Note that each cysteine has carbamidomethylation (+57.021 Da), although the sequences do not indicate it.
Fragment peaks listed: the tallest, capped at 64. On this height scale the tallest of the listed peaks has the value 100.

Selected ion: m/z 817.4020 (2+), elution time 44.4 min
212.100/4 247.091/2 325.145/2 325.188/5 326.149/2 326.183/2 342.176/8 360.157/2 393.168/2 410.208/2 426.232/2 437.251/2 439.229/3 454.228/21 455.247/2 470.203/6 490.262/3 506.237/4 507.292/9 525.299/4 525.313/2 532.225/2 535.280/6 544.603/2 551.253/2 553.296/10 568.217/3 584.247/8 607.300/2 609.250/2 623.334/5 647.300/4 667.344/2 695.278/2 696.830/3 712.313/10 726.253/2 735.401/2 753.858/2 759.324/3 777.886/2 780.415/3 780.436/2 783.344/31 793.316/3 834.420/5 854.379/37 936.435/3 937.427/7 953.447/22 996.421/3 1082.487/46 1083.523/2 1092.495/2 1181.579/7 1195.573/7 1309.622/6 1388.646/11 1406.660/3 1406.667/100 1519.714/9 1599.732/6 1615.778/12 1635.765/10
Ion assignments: 470.203: y3 +CYK, 584.247: y4 +N, 712.313: y5 +Q, 783.344: y6 +A, 854.379: y7 +A, 953.447: y8 +V, 1082.487: y9 +E, 1195.573: y10 +I, 1309.622: y11 +N, 1406.667: y12 +P, 325.188: b3 +LNP, 439.229: b4 +N, 780.415: b7 +IEV, 695.278: y5-NH3, 1388.646: y12-H2O, 535.280: b5-NH3, 212.100: NP internal, 454.228: PNIE internal, 553.296: PNIEV internal
Possible identities:
* LNPNIEVAAQNCYK [99%]
Mods: only the fixed ones
Formula: C70H112N20O23S
Error: -2.2 ppm
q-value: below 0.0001
Precursor neutral mass: 1632.789 Da

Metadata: Digestion of the proteins employed trypsin. Mass spectrometer used: timsTOF Pro.